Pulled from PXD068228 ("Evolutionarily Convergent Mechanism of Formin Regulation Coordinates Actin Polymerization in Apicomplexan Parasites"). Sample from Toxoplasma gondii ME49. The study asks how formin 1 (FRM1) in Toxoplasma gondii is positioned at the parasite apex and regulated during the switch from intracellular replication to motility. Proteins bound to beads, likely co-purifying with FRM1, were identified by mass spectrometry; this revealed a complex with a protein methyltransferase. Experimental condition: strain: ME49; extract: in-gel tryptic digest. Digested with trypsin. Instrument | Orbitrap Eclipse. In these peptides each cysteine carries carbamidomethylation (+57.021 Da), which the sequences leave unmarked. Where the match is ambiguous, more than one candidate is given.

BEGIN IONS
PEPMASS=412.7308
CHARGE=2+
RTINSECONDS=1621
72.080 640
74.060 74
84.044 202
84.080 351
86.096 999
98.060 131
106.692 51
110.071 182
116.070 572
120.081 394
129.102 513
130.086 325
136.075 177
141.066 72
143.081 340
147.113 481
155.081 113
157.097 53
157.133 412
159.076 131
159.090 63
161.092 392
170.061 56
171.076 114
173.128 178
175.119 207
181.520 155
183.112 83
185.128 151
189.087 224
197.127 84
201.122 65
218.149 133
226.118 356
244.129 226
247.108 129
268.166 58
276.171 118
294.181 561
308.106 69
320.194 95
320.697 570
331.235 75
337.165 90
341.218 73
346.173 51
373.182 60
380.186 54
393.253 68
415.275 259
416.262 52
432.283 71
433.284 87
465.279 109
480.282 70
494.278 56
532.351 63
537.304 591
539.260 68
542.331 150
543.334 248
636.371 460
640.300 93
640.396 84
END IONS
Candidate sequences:
1. STVGSVFK (confidence 99%)
Modified residues: none | Elemental formula: C37H61N9O12 | Explained intensity: 45% | Backbone bonds with an ion: 6 of 7 | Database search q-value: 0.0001 | Source protein: Myosin G (TGME49_314780, A0A125YV37) | Species: Toxoplasma gondii
Peaks accounted for: immonium V at 72.080; immonium T at 74.060; immonium K-NH3 at 84.080; immonium F at 120.081; y1-H2O at 129.102; y1-NH3 at 130.086; y1 at 147.113; a2 at 161.092; b2-H2O at 171.076; b2 at 189.087; int. VGS-H2O at 226.118; int. VGS at 244.129; y2-H2O at 276.171; y2 at 294.181; y3 at 393.253; y4 at 480.282; y5 at 537.304; y6 at 636.371